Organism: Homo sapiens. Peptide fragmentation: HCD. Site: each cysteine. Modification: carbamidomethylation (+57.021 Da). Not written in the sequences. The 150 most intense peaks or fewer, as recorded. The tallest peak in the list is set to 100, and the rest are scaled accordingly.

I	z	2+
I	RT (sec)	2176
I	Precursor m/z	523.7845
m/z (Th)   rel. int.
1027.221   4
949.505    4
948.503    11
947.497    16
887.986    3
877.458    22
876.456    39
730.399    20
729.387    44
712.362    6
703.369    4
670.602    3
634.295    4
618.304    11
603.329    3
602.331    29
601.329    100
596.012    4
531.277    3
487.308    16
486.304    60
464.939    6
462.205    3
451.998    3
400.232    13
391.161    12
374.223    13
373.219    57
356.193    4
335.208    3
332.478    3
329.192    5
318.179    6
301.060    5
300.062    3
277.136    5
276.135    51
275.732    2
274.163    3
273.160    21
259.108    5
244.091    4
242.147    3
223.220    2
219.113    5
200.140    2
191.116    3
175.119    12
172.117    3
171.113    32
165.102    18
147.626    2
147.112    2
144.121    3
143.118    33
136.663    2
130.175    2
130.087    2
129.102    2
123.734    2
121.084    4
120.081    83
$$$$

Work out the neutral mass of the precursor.
Result 1045.554 Da; calc: (m/z − 1.00728) × 2.

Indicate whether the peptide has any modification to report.
Modifications to report: none.

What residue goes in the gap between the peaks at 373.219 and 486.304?
Gap 113.085: leucine or isoleucine (L/I), residue mass 113.084.

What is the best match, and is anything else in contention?
  VAFQDLPTR | 99%

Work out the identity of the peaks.
120.08,immonium F
121.08,immonium F iso1
143.12,a2
144.12,a2 iso1
171.11,b2
172.12,b2 iso1
175.12,y1
191.12,internal-AF-28
219.11,internal-AF
244.09,internal-QD
276.14,internal-FQ
277.14,internal-FQ iso1
318.18,b3
356.19,y3-17
373.22,y3
374.22,y3 iso1
391.16,internal-FQD
486.30,y4
487.31,y4 iso1
601.33,y5
602.33,y5 iso1
603.33,y5 iso2
712.36,y6-17
729.39,y6
876.46,y7
877.46,y7 iso1
947.50,y8
948.50,y8 iso1
949.51,y8 iso2

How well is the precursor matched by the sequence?
Calculated m/z 523.7851 implies an error of -1.1 ppm.

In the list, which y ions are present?
y1, y3, y4, y5, y6, y7 and y8.

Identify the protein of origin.
DNA replication licensing factor MCM6 (MCM6, Q14566), residues 112 to 120.